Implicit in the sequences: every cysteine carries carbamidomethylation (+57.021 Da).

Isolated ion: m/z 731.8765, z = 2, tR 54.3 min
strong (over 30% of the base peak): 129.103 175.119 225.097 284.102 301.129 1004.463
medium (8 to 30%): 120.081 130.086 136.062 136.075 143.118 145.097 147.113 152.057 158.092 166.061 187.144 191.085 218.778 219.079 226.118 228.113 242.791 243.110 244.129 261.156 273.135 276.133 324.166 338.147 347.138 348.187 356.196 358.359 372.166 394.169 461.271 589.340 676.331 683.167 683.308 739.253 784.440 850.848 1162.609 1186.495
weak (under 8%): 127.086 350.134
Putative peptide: YHANQLFQLSNK (prob. 99%)
Chemical formula: C66H99N19O19
Monoisotopic mass: 1461.7365 Da
Explained intensity: 41%
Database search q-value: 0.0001
Protein match: Phosphotransferase RcsD (rsbA, B4EZ26)
Location: 62-73
Species: Proteus mirabilis
Measured neutral mass: 1461.738 Da
Ions assigned:
120.081	Imm-F
129.103	y1-H2O
130.086	y1-NH3
136.075	Imm-Y
147.113	y1
244.129	y2-NH3
261.156	y2
273.135	a2
301.129	b2
348.187	y3
372.166	b3
461.271	y4
1162.609	y10

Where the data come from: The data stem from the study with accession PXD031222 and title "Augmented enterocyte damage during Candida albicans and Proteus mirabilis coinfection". The study's record names Candida albicans and Proteus mirabilis HI4320. Sample details: strain: HI4320; medium: KBM cell culture medium; treatment: none (unconditioned medium); time: 5 h. Proteolysis was carried out with trypsin. Acquired on Q Exactive HF.